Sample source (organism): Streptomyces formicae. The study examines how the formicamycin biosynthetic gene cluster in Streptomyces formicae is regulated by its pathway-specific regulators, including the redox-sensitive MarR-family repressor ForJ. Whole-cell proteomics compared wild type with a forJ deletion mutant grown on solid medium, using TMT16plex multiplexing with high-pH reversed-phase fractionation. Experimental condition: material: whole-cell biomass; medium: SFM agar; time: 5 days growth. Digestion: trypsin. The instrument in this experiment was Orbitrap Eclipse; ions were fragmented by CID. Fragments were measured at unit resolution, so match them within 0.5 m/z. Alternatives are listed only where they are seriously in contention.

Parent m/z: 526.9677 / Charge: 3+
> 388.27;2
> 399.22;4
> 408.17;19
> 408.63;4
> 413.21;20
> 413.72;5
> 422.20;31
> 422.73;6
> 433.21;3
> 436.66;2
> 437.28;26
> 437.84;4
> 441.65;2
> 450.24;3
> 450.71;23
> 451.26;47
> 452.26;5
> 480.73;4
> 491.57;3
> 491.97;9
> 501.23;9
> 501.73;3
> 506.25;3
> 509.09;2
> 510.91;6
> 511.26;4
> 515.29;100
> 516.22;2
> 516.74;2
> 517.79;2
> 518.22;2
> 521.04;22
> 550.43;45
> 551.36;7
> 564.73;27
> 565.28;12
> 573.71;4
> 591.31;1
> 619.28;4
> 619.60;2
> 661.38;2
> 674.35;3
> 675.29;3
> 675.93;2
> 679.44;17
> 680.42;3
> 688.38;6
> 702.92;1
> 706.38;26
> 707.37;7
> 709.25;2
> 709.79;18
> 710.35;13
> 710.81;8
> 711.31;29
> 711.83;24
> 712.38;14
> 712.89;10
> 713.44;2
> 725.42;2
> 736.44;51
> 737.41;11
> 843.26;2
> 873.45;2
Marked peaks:
413.21: b4-H2O 2+
422.20: b4 2+
437.28: y5 2+
450.71: b5 2+
451.26: y1
452.26: y1 isotope
480.73: y6 2+
515.29: b6 2+
521.04: parent-H2O 3+
550.43: y2
551.36: y2 isotope
564.73: b7 2+ or y7-H2O 2+
619.28: b2
679.44: y3
680.42: y3 isotope
688.38: b3-H2O
706.38: b3
707.37: b3 isotope
736.44: y4
737.41: y4 isotope
873.45: y5
Best match: (+304.21)-QWSHGEVK(+304.21) (99%)
Modified residues: a TMTpro tag on the N-terminus and a TMTpro tag on K8
Molecular formula: C59[13C]14H113N15[15N]4O19
Calculated monoisotopic mass: 1577.8811 Da
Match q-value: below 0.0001
Protein match: DNA-directed RNA polymerase subunit beta' (rpoC, A0ABY3WDV2)
Species: Streptomyces formicae